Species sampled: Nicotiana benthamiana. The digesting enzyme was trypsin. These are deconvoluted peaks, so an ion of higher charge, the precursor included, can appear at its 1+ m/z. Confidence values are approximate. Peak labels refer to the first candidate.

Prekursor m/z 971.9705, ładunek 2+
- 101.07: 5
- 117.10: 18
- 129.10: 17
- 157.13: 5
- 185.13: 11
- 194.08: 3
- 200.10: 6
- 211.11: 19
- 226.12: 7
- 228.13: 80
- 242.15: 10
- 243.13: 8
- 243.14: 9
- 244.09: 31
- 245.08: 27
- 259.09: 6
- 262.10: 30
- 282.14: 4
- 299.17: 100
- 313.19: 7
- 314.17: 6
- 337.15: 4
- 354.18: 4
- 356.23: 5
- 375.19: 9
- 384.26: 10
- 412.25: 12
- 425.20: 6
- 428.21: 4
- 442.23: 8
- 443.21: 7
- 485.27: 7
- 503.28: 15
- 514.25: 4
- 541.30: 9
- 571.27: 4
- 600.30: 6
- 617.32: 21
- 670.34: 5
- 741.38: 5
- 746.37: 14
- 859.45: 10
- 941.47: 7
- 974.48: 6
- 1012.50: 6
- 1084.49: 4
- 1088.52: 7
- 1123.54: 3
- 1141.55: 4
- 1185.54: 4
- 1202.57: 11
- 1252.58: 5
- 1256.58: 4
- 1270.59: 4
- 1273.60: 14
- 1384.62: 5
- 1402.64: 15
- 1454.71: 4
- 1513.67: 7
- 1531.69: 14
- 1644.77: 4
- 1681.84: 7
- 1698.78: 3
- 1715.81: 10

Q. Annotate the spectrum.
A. y2 +QD 262.10 | y3 +I 375.19 | y4 +K 503.28 | y5 +N 617.32 | y6 +E 746.37 | y7 +L 859.45 | y8 +D 974.48 | y9 +N 1088.52 | y10 +N 1202.57 | y11 +A 1273.60 | y12 +E 1402.64 | y13 +E 1531.69 | y14 +L 1644.77 | y15 +A 1715.81 | b2 +VQ 228.13 | b3 +A 299.17 | b4 +L 412.25 | b5 +E 541.30 | b6 +E 670.34 | b7 +A 741.38 | b10 +NND 1084.49 | b15 1681.84 | y2-18 244.09 | y2-17 245.08 | y4-18 485.27 | y5-17 600.30 | y10-17 1185.54 | y11-17 1256.58 | y12-18 1384.62 | y13-18 1513.67 | y15-17 1698.78 | b2-17 211.11 | b3-17 282.14 | a4 384.26 | internal-AL-28 157.13 | internal-AL 185.13 | internal-QA 200.10 | internal-IQ 242.15 | internal-LE 243.13 | internal-NK 243.14 | internal-EE 259.09 | internal-QAL 313.19 | internal-ALE 314.17 | internal-NKI 356.23 | internal-QALE 442.23 | internal-ALEE 443.21 | immonium Q 101.07

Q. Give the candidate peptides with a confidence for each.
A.
#1 VQALEEANNDLENKIQD | 0.99